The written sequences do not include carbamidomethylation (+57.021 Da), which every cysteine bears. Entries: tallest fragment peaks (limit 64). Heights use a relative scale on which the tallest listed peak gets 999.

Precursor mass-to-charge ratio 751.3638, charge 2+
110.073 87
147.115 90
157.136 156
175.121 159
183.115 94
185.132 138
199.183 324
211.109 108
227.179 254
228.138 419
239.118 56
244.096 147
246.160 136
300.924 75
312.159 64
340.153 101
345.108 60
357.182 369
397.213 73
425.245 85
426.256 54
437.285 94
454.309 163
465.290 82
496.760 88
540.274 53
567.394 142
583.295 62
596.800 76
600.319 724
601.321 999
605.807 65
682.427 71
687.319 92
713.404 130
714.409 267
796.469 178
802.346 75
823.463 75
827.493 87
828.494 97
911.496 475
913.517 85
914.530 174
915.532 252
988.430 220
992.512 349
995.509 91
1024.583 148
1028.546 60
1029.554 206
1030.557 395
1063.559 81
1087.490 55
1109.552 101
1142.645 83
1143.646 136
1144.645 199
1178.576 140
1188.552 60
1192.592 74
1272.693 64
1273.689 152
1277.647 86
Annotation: y7 at 988.430, y1 at 175.121, a2 at 157.136, b2 at 185.132, y5 at 687.319, y6 at 802.346, b4-H2O at 397.213, y9 at 1188.552, y8 at 1087.490
Assignment: ALETVWDYAYDR
Conf.: 90%
Precursor mass error: +16.3 ppm | Backbone bonds with an ion: 7 of 11 | Protein match: Anaerobic ribonucleoside-triphosphate reductase (nrdD, A0A291BWD3) | Protein positions: 531-542

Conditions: Recorded for this sample: material: bacterial cells; medium: meat simulation medium; time: exponential growth phase. Enzyme used for proteolysis: trypsin. MS2 spectra: HCD, acquired on Q Exactive HF-X.